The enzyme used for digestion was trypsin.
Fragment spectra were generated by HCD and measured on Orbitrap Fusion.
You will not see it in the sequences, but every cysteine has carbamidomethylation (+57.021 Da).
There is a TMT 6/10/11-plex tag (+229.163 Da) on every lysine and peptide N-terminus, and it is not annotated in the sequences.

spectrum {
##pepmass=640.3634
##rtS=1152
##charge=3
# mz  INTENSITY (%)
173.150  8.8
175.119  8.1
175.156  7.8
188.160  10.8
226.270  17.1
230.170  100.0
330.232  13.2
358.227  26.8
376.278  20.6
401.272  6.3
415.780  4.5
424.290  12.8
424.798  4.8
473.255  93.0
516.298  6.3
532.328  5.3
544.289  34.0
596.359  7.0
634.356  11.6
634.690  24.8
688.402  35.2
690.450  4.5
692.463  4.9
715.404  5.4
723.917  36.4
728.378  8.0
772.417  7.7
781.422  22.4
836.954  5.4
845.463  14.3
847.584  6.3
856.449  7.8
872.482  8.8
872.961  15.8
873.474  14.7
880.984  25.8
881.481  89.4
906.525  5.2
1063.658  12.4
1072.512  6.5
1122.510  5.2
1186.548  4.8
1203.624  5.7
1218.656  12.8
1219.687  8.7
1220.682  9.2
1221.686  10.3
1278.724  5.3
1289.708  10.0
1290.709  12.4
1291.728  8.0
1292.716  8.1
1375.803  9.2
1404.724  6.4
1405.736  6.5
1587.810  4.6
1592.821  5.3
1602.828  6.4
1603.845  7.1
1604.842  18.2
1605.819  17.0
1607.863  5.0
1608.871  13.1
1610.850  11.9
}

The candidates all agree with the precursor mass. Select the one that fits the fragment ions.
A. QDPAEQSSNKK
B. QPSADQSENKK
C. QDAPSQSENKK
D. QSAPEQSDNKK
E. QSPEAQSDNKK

Answer: C
Count the b and y ions that match: 11 for A, 13 for B, 19 for C, 9 for D and 8 for E.

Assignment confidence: high
Peak identities: 376.278 [y1] | 847.584 [y3] | 424.290 [y3^2] | 1063.658 [y5] | 532.328 [y5^2] | 596.359 [y6^2] | 1278.724 [y7] | 1375.803 [y8] | 688.402 [y8^2] | 723.917 [y9^2] | 781.422 [y10^2] | 358.227 [b1] | 473.255 [b2] | 544.289 [b3] | 728.378 [b5] | 856.449 [b6] | 1072.512 [b8] | 1186.548 [b9] | 772.417 [b10^2] | 415.780 [y3-NH3^2] | 715.404 [y9-NH3^2] | 330.232 [a1] | 516.298 [a3] | 634.356 [prec-H2O^3] | 634.690 [prec-NH3^3] | 230.170 [intact tag]